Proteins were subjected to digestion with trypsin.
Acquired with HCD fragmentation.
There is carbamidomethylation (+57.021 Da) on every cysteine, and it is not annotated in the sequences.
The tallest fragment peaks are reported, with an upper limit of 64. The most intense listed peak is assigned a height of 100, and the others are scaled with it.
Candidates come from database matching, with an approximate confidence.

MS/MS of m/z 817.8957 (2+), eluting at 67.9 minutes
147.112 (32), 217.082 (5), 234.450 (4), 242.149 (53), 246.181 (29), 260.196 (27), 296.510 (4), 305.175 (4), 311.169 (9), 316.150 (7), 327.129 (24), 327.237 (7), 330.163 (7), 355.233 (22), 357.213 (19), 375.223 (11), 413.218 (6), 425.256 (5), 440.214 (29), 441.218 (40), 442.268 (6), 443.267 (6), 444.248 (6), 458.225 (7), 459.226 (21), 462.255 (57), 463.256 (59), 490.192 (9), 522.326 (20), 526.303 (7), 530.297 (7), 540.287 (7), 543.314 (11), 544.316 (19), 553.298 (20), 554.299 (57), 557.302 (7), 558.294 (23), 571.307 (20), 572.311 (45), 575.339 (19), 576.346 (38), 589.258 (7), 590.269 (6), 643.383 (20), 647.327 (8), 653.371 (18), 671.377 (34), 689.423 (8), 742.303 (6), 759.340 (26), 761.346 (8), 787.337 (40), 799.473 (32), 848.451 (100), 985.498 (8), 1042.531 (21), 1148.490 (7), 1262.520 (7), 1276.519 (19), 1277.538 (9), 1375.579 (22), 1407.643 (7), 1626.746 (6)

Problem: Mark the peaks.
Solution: 147.112 = y1; 260.196 = y2; 522.326 = y4; 848.451 = y8; 985.498 = y9; 1042.531 = y10; 1407.643 = y13; 761.346 = y14(2+); 787.337 = b7; 1276.519 = b12; 1375.579 = b13; 759.340 = a7; 327.129 = PGGD internal; 490.192 = PGGDY internal; 589.258 = PGGDYV internal

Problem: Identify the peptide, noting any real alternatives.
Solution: INDSYGHPGGDYVLK
Match probability: 0.99

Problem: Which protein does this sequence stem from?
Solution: diguanylate cyclase (B9G79_14755, A0A1Z3NB86, Bdellovibrio bacteriovorus), residues 192 to 206.

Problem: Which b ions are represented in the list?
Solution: b7, b12 and b13.